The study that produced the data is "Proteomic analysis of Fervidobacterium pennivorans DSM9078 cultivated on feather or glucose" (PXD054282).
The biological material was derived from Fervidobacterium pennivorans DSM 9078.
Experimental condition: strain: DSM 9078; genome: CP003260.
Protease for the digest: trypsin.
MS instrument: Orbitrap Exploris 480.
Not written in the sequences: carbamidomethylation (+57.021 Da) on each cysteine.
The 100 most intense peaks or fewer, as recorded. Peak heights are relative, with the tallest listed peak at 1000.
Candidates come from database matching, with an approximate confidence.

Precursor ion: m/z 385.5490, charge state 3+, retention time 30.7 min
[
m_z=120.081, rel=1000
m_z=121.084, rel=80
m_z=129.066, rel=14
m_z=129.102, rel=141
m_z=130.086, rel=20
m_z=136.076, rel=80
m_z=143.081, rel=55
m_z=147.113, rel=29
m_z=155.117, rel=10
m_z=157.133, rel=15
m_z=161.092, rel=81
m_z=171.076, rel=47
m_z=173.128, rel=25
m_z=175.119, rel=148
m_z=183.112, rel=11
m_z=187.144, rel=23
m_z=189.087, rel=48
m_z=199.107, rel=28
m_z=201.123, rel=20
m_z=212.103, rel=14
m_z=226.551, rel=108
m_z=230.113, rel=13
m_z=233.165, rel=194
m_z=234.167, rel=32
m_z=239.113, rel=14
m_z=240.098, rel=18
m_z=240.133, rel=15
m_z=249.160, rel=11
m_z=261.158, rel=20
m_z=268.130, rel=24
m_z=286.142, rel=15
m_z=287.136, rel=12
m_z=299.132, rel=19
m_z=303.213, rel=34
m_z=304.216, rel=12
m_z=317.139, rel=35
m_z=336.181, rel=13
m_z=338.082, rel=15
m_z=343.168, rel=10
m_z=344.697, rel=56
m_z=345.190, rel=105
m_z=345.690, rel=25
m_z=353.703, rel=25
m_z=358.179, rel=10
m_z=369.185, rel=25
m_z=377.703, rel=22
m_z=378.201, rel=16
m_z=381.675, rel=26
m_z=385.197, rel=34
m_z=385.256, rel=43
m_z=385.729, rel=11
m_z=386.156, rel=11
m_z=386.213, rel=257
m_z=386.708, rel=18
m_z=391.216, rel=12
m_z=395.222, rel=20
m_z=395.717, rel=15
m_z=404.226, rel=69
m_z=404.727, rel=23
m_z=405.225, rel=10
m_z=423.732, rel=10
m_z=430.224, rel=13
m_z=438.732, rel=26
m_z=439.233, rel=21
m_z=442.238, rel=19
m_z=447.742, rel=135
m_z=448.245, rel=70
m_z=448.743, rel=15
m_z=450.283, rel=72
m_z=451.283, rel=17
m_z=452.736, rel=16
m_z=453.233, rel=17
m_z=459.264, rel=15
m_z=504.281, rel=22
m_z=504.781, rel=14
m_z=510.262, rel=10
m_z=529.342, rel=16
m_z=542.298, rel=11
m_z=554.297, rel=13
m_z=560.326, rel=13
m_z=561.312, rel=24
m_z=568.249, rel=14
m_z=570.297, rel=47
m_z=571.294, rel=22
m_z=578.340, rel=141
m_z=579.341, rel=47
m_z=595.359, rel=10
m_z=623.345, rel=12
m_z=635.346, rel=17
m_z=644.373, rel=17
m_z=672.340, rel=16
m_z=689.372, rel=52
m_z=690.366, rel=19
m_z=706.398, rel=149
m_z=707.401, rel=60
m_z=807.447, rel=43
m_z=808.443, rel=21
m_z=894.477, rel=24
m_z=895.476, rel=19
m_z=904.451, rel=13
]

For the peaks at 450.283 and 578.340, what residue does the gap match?
Observed 128.057, residue mass 128.059, matched to glutamine (Q).

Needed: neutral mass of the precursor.
With 1.00728 as the proton mass, (m/z − 1.00728) × 3 = 1153.625 Da.

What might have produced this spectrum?
FLSTQQFKR
Confidence in the match: confident, 99%

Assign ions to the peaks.
120.081 (imm. F); 121.084 (imm. F M+1); 161.092 (internal ST-CO); 171.076 (internal ST-H2O); 173.128 (internal LS-CO); 175.119 (y1); 183.112 (internal LS-H2O); 189.087 (internal ST); 201.123 (internal LS); 212.103 (internal TQ-H2O); 230.113 (internal TQ); 233.165 (a2); 234.167 (a2 M+1); 261.158 (b2); 303.213 (y2); 304.216 (y2 M+1); 345.190 (y5-NH3++); 345.690 (y5-NH3++ M+1); 353.703 (y5++); 395.222 (y6-H2O++); 395.717 (y6-NH3++); 404.226 (y6++); 404.727 (y6++ M+1); 405.225 (y6++ M+2); 438.732 (y7-H2O++); 439.233 (y7-H2O++ M+1); 447.742 (y7++); 448.245 (y7++ M+1); 448.743 (y7++ M+2); 450.283 (y3); 451.283 (y3 M+1); 504.281 (y8++); 504.781 (y8++ M+1); 560.326 (y4-H2O); 561.312 (y4-NH3); 578.340 (y4); 579.341 (y4 M+1); 689.372 (y5-NH3); 706.398 (y5); 707.401 (y5 M+1); 807.447 (y6); 894.477 (y7); 895.476 (y7 M+1)